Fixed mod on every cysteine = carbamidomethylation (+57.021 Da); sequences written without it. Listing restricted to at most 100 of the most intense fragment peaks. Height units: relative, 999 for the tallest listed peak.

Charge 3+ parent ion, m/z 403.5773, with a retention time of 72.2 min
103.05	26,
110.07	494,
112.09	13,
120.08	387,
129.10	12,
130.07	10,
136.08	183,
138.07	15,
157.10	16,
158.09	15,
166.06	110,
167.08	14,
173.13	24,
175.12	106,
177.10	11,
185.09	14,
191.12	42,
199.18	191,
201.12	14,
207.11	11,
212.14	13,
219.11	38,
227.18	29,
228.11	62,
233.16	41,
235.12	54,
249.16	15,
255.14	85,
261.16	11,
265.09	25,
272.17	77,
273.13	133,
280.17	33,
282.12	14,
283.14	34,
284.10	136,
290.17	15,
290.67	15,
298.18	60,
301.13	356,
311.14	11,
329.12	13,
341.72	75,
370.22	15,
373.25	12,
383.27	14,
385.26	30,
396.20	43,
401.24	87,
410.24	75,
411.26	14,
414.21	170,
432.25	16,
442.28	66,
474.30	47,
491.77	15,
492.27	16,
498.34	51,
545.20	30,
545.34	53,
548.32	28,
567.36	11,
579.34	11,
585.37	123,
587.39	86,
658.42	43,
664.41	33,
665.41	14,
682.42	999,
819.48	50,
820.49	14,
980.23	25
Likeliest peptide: IIYHPSLLPR (confidence 75%); alternatively IIYHPSILPR (confidence 25%)
These differ only by I and L, which have the same mass.
Annotation for the leading candidate:
- Imm-H, 110.07
- Imm-R-NH3, 112.09
- Imm-Y, 136.08
- internal-PS-CO, 157.10
- y1-NH3, 158.09
- internal-PS-H2O, 167.08
- internal-SL-CO, 173.13
- y1, 175.12
- internal-PS, 185.09
- a2, 199.18
- internal-SL, 201.12
- b2, 227.18
- internal-HP, 235.12
- y2-NH3, 255.14
- y2, 272.17
- internal-YH-CO, 273.13
- internal-PSL-H2O, 280.17
- internal-PSL, 298.18
- internal-YH, 301.13
- y6²⁺, 341.72
- y3, 385.26
- y7-H2O²⁺, 401.24
- y7²⁺, 410.24
- internal-PSLL, 411.26
- internal-IYH, 414.21
- y8²⁺, 491.77
- y8²⁺+i, 492.27
- y4, 498.34
- y9²⁺, 548.32
- y5-H2O, 567.36
- y5, 585.37
- y6-H2O, 664.41
- y6, 682.42
- y7, 819.48

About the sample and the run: Taxonomy: Homo sapiens. The sample: method: Q Exactive, LC-MS/MS. Method used for fragmentation: HCD.